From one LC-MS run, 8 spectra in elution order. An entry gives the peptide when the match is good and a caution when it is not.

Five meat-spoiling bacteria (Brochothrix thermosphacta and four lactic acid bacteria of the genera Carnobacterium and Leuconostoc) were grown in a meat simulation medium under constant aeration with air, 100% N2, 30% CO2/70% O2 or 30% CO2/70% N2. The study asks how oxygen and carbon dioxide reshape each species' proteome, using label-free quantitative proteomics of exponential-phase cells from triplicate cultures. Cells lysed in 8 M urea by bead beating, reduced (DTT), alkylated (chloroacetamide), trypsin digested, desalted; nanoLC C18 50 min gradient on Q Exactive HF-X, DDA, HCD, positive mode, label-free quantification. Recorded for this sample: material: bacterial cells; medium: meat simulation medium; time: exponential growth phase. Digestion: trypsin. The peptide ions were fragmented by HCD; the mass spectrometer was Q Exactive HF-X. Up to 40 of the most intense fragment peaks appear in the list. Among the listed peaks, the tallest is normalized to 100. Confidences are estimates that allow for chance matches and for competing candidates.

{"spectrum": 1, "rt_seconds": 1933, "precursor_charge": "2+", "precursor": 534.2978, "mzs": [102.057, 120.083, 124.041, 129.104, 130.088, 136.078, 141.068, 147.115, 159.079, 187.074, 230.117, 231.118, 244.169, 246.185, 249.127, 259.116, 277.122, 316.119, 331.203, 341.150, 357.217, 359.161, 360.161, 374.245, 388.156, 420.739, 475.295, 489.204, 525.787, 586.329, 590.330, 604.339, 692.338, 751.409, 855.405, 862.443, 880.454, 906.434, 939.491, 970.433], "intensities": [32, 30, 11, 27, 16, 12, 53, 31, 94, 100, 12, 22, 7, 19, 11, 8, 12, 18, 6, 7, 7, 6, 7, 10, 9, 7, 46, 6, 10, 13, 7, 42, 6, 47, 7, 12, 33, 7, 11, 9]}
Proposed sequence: none found

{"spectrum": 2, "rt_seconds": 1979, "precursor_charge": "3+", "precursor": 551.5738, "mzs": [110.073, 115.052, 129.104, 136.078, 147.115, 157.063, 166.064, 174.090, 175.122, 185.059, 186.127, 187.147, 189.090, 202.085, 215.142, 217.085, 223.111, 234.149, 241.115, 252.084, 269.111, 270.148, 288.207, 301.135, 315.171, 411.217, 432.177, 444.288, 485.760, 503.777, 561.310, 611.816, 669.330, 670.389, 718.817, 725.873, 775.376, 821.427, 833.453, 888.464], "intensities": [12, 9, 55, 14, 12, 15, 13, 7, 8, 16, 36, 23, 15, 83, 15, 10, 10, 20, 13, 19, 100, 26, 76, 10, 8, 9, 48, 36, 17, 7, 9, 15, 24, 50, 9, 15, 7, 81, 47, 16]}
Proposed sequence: SEYDDNNFSDRYK
Est. probability: 60%
Peak annotations: 189.090 is a2, 136.078 is Imm-Y, 147.115 is y1, 217.085 is b2, 718.817 is y11^2

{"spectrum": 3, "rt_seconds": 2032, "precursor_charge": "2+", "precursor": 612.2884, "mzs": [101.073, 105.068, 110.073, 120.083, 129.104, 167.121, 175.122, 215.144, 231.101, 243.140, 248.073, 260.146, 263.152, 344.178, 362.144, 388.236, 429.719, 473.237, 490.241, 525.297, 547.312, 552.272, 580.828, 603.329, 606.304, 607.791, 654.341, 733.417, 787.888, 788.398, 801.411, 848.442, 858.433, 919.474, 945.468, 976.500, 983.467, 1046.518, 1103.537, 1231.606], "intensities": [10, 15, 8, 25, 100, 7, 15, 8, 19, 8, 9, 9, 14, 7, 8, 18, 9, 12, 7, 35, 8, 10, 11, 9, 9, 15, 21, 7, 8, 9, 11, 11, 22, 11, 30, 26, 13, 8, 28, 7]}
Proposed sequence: SC(+57.02)GADSVMIQR
Est. probability: 90%
Formula: C47H82N16O18S2 | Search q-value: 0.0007
Peak annotations: 976.500 is y9, 175.122 is y1, 919.474 is y8, 848.442 is y7, 101.073 is Imm-Q, 248.073 is b2, 547.312 is y4, 733.417 is y6
Further peaks fit a co-eluting peptide: KMTELQGTSGFEHNVR [z=3] - 260.146 is b2, 388.236 is y3, 490.241 is b4, 525.297 is y4, 603.329 is b5, 654.341 is y5, 801.411 is y6, 858.433 is y7, 945.468 is y8, 1046.518 is y9, 1103.537 is y10, 1231.606 is y11

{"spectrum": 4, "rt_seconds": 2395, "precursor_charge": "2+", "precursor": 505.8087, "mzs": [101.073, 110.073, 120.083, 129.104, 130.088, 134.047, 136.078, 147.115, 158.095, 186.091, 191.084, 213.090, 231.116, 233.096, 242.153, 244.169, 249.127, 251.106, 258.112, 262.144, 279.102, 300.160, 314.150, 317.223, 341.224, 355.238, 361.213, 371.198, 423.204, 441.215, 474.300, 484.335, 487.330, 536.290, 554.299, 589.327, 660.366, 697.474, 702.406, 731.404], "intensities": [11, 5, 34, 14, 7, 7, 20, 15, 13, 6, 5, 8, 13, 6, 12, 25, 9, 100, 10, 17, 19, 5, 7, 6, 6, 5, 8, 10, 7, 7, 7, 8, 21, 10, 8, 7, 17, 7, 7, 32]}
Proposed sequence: NAQIQLVPK
Est. probability: 90%
Formula: C45H79N13O13 | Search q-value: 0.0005
Peak annotations: 244.169 is y2, 147.115 is y1, 129.104 is y1-H2O, 158.095 is a2, 101.073 is Imm-Q, 314.150 is b3, 130.088 is y1-NH3, 697.474 is y6, 186.091 is b2
Further peaks fit a co-eluting peptide: DYAADLVDK [z=2] - 262.144 is y2, 279.102 is b2, 361.213 is y3, 474.300 is y4, 589.327 is y5, 660.366 is y6, 731.404 is y7

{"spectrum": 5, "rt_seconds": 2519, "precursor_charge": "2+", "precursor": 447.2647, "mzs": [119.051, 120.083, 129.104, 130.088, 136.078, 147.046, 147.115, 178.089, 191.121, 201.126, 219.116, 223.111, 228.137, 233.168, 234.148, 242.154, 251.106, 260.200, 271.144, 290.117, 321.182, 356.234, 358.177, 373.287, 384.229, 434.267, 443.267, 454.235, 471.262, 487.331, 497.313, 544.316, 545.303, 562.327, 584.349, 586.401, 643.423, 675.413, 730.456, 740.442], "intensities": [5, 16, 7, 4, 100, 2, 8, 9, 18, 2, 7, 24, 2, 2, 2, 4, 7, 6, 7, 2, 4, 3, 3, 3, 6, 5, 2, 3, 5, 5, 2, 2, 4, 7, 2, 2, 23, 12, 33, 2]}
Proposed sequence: YSGVNLLK
Est. probability: 99%
Formula: C41H68N10O12 | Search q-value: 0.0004 | Species: Carnobacterium divergens
Peak annotations: 136.078 is Imm-Y, 730.456 is y7, 223.111 is a2, 643.423 is y6, 147.115 is y1, 251.106 is b2, 271.144 is int GVN, 129.104 is y1-H2O, 260.200 is y2, 384.229 is int GVNL, 487.331 is y4, 130.088 is y1-NH3, 373.287 is y3, 358.177 is int SGVN, 228.137 is int NL, 586.401 is y5, 290.117 is b3-H2O

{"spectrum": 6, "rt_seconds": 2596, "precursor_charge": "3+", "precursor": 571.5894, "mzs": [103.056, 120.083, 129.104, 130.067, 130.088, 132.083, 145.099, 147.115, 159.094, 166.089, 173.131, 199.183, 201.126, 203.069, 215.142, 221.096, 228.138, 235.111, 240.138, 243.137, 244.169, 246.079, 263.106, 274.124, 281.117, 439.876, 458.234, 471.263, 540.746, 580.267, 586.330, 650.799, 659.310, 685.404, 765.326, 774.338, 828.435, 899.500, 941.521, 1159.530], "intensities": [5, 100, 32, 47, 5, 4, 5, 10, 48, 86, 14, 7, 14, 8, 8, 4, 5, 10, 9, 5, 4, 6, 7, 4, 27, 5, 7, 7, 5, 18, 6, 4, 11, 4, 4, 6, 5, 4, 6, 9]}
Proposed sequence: KEAEKVEDDDWSDF
Est. probability: 90%
Formula: C74H105N17O30 | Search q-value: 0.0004
Peak annotations: 120.083 is Imm-F, 166.089 is y1, 159.094 is Imm-W, 281.117 is y2, 580.267 is b10^2, 1159.530 is b10, 240.138 is b2-H2O, 203.069 is int SD, 263.106 is y2-H2O, 458.234 is b4, 586.330 is b5, 774.338 is b13^2, 685.404 is b6, 274.124 is int WS

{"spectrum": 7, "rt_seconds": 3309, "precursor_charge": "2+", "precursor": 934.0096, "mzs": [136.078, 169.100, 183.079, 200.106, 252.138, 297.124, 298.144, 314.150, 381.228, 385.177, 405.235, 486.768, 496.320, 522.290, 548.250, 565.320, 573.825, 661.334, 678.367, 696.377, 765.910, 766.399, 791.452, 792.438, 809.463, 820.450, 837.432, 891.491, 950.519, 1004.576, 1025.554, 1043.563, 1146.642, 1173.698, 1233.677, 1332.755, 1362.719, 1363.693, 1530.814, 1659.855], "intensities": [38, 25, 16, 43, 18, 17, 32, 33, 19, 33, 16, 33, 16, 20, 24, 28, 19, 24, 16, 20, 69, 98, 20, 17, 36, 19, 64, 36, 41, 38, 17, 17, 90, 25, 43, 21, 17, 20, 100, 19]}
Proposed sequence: VSNYATNLLATTQETLK
Est. probability: 90%
Formula: C81H135N21O29 | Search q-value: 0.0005
Peak annotations: 136.078 is Imm-Y, 1004.576 is y9, 891.491 is y8, 169.100 is b2-H2O, 1332.755 is y12, 820.450 is y7

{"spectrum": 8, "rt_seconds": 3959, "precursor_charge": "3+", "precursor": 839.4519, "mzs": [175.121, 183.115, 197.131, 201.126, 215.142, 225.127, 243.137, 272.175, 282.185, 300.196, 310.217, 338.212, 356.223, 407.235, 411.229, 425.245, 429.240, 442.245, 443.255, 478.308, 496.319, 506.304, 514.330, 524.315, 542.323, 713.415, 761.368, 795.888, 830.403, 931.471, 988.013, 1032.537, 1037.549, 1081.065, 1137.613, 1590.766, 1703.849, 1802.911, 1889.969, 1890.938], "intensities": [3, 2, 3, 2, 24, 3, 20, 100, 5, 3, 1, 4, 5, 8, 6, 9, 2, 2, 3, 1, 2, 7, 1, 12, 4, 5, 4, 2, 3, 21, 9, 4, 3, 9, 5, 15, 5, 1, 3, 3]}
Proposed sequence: EIISVIPEEFIVDGFDGIRDPR
Est. probability: 90%
Formula: C114H178N28O36 | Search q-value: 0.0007 | Species: Carnobacterium divergens
Peak annotations: 272.175 is y2, 215.142 is a2, 931.471 is y16^2, 243.137 is b2, 524.315 is b5-H2O, 425.245 is b4-H2O, 1081.065 is y19^2, 988.013 is y17^2, 282.185 is int ISV-H2O, 713.415 is y6, 1137.613 is y20^2, 356.223 is b3, 338.212 is b3-H2O, 1032.537 is y9, 542.323 is b5, 300.196 is int ISV, 225.127 is b2-H2O, 1037.549 is y18^2, 175.121 is y1, 443.255 is b4, 442.245 is int DGIR, 201.126 is int IS, 183.115 is int IS-H2O, 310.217 is int VIP, 514.330 is a5